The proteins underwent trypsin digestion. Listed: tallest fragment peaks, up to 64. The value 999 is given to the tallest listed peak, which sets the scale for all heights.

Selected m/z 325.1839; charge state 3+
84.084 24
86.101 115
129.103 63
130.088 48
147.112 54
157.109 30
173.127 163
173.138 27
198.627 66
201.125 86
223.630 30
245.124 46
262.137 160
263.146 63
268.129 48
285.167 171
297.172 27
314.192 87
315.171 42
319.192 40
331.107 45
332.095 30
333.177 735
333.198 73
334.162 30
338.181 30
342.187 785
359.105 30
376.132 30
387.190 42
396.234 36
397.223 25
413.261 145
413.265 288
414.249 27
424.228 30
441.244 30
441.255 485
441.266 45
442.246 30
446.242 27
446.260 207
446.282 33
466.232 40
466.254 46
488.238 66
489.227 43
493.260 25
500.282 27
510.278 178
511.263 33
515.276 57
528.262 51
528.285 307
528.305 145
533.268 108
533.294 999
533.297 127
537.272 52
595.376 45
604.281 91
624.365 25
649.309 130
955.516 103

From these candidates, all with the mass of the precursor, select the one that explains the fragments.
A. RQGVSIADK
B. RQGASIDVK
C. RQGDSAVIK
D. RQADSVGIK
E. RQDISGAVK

Answer: A
Matched b and y ions per candidate: 10 for A, 3 for B, 3 for C, 2 for D and 2 for E.

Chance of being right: 99%
Ion assignments: y1-18 129.10, y1-17 130.09, y1 147.11, int. SI-28 173.13, int. SI 201.13, y4(2+) 223.63, y2 262.14, b2 285.17, a3 314.19, y3-18 315.17, y3 333.18, b3 342.19, a4 413.26, b4-17 424.23, b4 441.26, y4 446.26, b5-18 510.28, b5-17 511.26, y5-18 515.28, b5 528.29, y5 533.29